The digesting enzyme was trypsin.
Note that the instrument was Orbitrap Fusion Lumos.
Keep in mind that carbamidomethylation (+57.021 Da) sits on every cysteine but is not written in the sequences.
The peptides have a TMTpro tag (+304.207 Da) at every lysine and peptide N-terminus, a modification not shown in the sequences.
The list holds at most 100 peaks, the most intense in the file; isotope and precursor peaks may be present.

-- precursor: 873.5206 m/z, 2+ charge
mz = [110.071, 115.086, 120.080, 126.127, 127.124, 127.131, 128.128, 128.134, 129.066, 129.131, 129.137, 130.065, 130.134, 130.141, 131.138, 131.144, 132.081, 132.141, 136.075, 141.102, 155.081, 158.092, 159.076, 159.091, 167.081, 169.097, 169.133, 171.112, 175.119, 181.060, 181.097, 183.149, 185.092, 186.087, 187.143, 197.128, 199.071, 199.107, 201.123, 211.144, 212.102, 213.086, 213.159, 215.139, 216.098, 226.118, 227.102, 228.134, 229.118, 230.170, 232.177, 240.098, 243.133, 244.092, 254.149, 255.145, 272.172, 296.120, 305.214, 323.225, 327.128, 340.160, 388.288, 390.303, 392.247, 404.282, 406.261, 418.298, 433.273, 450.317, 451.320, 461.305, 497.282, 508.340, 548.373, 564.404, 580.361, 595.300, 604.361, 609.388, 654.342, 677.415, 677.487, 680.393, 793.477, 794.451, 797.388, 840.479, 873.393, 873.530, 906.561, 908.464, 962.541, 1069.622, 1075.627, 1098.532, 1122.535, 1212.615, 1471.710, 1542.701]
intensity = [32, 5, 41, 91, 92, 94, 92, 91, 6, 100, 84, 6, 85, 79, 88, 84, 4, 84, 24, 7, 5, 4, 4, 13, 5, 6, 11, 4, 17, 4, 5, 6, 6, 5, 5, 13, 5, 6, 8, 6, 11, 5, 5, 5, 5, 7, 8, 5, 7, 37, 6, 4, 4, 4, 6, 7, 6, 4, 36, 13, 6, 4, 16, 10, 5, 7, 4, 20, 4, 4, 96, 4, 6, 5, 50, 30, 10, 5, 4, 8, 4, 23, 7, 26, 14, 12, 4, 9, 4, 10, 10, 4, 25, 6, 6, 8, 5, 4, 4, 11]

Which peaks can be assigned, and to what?
y1 = 451.320 | y2 = 580.361 | y3 = 677.415 | y4 = 840.479 | b1 = 418.298 | b3 = 680.393 | b4 = 793.477 | b5 = 906.561 | b6 = 1069.622 | a1 = 390.303 | immonium F = 120.080 | immonium Y = 136.075 | intact tag = 305.214 | reporter = 126.127 | reporter = 127.124 | reporter = 127.131 | reporter = 128.128 | reporter = 128.134 | reporter = 129.131 | reporter = 129.137 | reporter = 130.134 | reporter = 130.141 | reporter = 131.138 | reporter = 131.144 | reporter = 132.141

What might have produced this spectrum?
* LFDLLYPEK: near certain

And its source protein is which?
Mediator of RNA polymerase II transcription subunit 23 (Med23, Q80YQ2), residues 398 to 406.

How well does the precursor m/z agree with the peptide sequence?
Taking 873.5203 as the calculated m/z, the error equals +0.3 ppm.

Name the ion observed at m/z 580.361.
The signal at m/z 580.361 corresponds to y2, namely the last 2 residues (EK), charge 1+.

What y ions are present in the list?
y1, y2, y3 and y4.